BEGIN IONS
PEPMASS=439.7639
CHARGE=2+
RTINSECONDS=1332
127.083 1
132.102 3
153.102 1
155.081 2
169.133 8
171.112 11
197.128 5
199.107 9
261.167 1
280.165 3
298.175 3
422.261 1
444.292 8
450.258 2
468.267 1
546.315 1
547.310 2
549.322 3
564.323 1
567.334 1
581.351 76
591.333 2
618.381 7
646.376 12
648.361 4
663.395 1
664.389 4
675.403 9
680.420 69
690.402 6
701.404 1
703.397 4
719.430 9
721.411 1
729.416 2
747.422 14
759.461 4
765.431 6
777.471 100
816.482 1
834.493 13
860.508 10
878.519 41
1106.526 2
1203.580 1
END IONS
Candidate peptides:
1) TPVHRGVL	0.99
Modifications: none
Monoisotopic mass: 877.5134 Da
Intensity explained: 82%
Backbone bonds with an ion: 7 of 7
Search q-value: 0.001
Protein: Condensin-2 complex subunit G2 (NCAPG2, Q86XI2)
Location: 1001-1008
Species: Homo sapiens
Precursor neutral mass: 877.513 Da
Ions assigned: 777.471: y7 | 581.351: y5 | 680.420: y6 | 878.519: p | 747.422: b7 | 646.376: int(PVHRGV) | 171.112: a2 | 199.107: b2 | 719.430: a7 | 169.133: int(PV-CO) | 444.292: y4 | 197.128: int(PV) | 648.361: b6 | 280.165: b3-H2O | 298.175: b3 | 132.102: y1 | 547.310: int(PVHRG) | 591.333: b5 | 729.416: b7-H2O | 450.258: int(VHRG) | 663.395: y6-NH3 | 564.323: y5-NH3

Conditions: The sample analysed here came from Homo sapiens. The workflow contained no protease digestion step. The data come from Q Exactive.